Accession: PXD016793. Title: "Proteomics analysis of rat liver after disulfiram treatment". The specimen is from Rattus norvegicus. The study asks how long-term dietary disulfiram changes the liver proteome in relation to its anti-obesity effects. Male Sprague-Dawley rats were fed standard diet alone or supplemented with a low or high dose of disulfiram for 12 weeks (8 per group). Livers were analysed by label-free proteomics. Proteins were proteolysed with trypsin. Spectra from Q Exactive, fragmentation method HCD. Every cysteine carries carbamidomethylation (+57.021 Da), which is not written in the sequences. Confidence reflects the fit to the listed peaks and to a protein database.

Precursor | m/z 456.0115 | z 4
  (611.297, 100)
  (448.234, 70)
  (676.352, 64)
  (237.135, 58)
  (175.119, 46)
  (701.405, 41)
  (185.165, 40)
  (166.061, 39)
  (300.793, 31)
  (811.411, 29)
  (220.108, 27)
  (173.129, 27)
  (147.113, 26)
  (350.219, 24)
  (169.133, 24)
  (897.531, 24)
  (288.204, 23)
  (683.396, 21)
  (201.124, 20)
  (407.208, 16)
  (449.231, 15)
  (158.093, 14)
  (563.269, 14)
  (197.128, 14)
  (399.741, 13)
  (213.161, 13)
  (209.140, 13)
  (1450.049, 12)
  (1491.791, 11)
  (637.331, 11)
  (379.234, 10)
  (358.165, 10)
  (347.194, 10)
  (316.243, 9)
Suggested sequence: VIHHTLPVISLYCLR - confident, 99%
Formula: C84H137N23O20S | Precursor error: +2.1 ppm | Intensity explained: 58% | Backbone bonds with an ion: 9 of 14 | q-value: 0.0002 | From protein: Alanine--glyoxylate aminotransferase (Agxt, P09139) | Observed mass: 1820.017 Da | Stretches of unproven order: V1-I2, H4-L6, P7-V8, S10-L11
Annotation: 611.297 y4, 448.234 y3, 175.119 y1, 701.405 b6, 185.165 a2, 811.411 y6, 173.129 internal IS-CO, 350.219 b3, 169.133 internal PV-CO, 897.531 b8, 288.204 y2, 683.396 b6-H2O, 201.124 internal IS, 158.093 y1-NH3, 197.128 internal PV, 213.161 b2